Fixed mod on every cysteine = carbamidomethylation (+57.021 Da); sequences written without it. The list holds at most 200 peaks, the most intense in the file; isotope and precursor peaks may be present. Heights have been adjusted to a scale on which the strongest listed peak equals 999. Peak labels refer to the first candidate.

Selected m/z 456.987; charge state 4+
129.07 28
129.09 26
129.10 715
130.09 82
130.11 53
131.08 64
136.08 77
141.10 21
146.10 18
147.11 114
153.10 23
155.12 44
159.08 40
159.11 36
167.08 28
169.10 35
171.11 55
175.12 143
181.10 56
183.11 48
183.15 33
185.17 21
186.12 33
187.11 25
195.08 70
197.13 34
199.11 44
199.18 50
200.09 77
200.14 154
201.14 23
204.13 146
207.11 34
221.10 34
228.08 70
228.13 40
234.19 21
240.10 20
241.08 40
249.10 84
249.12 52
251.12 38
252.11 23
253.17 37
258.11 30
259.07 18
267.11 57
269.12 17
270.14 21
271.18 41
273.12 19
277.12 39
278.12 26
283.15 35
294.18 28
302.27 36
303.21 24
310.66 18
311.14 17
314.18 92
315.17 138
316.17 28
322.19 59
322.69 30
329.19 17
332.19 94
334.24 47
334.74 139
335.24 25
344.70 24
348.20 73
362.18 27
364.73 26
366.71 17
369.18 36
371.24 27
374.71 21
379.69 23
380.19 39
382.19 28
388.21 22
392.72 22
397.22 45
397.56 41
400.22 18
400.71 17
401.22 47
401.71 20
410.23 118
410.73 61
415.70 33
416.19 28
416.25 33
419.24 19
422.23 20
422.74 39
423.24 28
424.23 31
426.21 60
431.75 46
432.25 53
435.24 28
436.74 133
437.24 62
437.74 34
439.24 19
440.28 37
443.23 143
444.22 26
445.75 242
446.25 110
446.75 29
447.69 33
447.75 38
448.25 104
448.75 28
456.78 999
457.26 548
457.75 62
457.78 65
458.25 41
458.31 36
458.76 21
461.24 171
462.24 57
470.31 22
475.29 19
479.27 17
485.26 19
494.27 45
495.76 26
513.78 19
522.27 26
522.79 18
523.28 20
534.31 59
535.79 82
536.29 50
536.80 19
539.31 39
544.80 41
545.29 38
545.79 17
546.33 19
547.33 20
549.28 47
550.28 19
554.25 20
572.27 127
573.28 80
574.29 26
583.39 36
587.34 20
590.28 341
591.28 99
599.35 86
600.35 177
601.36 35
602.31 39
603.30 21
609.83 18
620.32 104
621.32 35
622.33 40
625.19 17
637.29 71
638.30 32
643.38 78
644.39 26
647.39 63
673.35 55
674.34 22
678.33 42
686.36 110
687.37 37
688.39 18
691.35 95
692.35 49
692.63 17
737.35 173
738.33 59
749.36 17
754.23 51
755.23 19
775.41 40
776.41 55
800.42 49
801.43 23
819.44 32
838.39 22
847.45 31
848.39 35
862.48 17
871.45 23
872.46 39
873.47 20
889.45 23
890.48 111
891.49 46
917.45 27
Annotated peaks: y1-H2O = 129.10; y5 = 590.28; b9++ = 445.75; y6 = 737.35; y4 = 461.24; b2 = 200.14; y2 = 204.13; y4-H2O = 443.23; y3-NH3 = 315.17; b9-H2O++ = 436.74; y5-H2O = 572.27; b8++ = 410.23; y1 = 147.11; b9 = 890.48; b9++ 13C = 446.25; PIHNSA internal = 620.32; y5 13C = 591.28; y3 = 332.19; y3-H2O = 314.18; b11-H2O++ = 535.79; y1-NH3 = 130.09; b9-H2O++ 13C = 437.24; b8++ 13C = 410.73; PIHN internal = 462.24; y1-H2O 13C = 130.11; b11-H2O++ 13C = 536.29; b2-NH3 = 183.11; b8-H2O++ = 401.22; b9 13C = 891.49; b10++ = 494.27; b3 = 271.18; b11++ = 544.80; b3-H2O = 253.17; y6++ = 369.18; PIHNSA internal 13C = 621.32; b9-H2O++ 13C2 = 437.74; y2-H2O = 186.12; b8 = 819.44; b9++ 13C2 = 446.75; y3-NH3 13C = 316.17; y2-NH3 = 187.11; b8-H2O = 801.43; b2 13C = 201.14; y7 = 838.39; b13-NH3++ = 674.34; APT internal = 270.14; b8-NH3++ = 401.71; NSA internal = 273.12; b10-H2O++ = 485.26; b11-H2O++ 13C2 = 536.80; b7++ = 366.71
Candidate peptides: {"AKAPIHNSAPTFEEQGK": "confident, 99%"}
Molecular formula: C80H125N23O26 | Calculated monoisotopic mass: 1823.9166 Da | Bonds covered: 12 of 16 | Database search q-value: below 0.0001 | Protein match: ATP synthase subunit beta (Esi_0327_0021, D7FXG1)

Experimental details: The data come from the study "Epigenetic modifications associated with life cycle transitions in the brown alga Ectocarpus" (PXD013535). organism=Ectocarpus siliculosus. Conditions of this sample: strain: Ec32; material: histones from isolated nuclei; extract: acid-extracted histones, SDS-PAGE gel band, protease digest. Enzyme used for proteolysis: trypsin. The measurements used Q Exactive HF-X as the mass spectrometer and HCD for fragmentation.